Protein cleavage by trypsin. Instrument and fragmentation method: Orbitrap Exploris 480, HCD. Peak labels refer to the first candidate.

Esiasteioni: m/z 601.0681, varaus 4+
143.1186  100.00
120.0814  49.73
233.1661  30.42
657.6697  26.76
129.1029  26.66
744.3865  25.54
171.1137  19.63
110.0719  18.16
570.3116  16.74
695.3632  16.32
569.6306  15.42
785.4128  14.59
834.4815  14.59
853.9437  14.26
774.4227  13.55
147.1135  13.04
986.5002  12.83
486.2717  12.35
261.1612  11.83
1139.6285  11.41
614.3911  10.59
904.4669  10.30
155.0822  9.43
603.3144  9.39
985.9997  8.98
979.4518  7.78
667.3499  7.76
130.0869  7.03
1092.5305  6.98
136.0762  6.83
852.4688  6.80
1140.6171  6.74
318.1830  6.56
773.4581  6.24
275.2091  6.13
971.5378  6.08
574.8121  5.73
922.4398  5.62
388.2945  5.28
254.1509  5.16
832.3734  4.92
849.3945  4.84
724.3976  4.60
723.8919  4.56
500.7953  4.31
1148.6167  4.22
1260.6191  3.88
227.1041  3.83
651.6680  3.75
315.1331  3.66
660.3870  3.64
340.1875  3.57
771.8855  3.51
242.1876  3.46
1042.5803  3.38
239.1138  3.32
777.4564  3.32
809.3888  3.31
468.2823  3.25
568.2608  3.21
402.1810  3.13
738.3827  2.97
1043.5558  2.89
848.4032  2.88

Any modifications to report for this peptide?
No, there is none to report.

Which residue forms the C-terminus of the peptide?
K, that is, lysine.

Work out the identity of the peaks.
H immonium at 110.0719 | F immonium at 120.0814 | y1-H2O at 129.1029 | y1-NH3 at 130.0869 | Y immonium at 136.0762 | a2 at 143.1186 | y1 at 147.1135 | b2 at 171.1137 | internal-PE at 227.1041 | internal-IF-CO at 233.1661 | internal-TH at 239.1138 | internal-LK at 242.1876 | internal-IF at 261.1612 | y2 at 275.2091 | b3 at 318.1830 | internal-PEL at 340.1875 | y3 at 388.2945 | internal-YTH at 402.1810 | internal-PELK at 468.2823 | y8²⁺ at 486.2717 | y15³⁺ at 569.6306 | y10²⁺ at 570.3116 | y16³⁺ at 603.3144 | y5 at 614.3911 | y17³⁺ at 657.6697 | y18³⁺ at 695.3632 | y19³⁺ at 744.3865 | y6 at 777.4564 | y14²⁺ at 785.4128 | y7 at 834.4815 | y15²⁺ at 853.9437 | y16²⁺ at 904.4669 | y8 at 971.5378 | y17²⁺ at 985.9997 | y17²⁺ M+1 at 986.5002 | y9 at 1042.5803 | y10 at 1139.6285

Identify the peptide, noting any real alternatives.
GIFIYTHGEMLPAHGYPELKK, 99%